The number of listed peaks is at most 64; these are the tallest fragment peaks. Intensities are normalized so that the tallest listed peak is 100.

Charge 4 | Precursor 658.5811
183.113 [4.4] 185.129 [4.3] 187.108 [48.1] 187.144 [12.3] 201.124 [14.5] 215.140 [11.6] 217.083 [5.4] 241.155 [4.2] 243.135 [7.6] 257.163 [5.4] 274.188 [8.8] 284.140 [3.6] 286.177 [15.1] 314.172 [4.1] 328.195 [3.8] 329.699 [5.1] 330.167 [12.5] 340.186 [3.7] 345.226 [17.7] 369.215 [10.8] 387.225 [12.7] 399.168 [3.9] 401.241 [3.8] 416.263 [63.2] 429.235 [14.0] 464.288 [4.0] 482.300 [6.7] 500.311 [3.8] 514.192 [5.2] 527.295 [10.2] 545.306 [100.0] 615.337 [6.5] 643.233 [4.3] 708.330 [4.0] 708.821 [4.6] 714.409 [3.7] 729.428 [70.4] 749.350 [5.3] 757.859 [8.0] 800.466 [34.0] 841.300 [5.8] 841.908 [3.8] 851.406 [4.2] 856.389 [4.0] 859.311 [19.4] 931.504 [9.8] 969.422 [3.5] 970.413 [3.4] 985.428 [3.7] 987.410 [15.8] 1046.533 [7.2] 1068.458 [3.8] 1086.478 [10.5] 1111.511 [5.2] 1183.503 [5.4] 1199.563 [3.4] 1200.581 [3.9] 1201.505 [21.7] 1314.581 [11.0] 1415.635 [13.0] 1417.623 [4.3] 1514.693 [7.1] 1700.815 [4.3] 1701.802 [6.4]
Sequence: SVVTLDVKPWDDETDMAALEAAVR 99%
Modifications: none; Molecular formula: C114H183N29O40S; Explained intensity: 74%; Bonds covered: 15 of 23; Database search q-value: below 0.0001; Source protein: Elongation factor 1-beta (FUG_LOCUS257877, A0A2H3FTD3); Position in protein: 149-172; Species: Gibberella zeae; Neutral mass: 2630.295 Da; Order not shown by the fragments: S1-V2, K8-T14, V23-R24
Assignments: y_2 274.188, y_3 345.226, y_4 416.263, y_5 545.306, y_6^2 329.699, y_7 729.428, y_8 800.466, y_9 931.504, y_10 1046.533, b_2 187.108, b_3 286.177, b_4 387.225, b_5 500.311, b_6 615.337, b_7 714.409, b_15 1700.815, y_2-17 257.163, y_3-17 328.195, y_5-18 527.295, b_4-18 369.215, b_5-18 482.300, b_15-18^2 841.908, int(VT-18) 183.113, int(AL) 185.129, int(TL-28) 187.144, int(VT) 201.124, int(TL) 215.140, int(TD) 217.083, int(LE) 243.135, int(PW) 284.140, int(ALE) 314.172, int(TLD) 330.167, int(PWD) 399.168, int(VTLD) 429.235, int(PWDD) 514.192

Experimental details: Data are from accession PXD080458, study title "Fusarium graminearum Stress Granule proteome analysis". The sample was sourced from Fusarium graminearum. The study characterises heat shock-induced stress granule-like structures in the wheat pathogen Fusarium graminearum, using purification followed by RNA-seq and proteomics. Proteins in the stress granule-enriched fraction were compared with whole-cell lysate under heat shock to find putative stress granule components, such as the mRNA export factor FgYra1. Recorded for this sample: extract: stress granule-enriched fraction. Digestion enzyme: trypsin. Run on Q Exactive.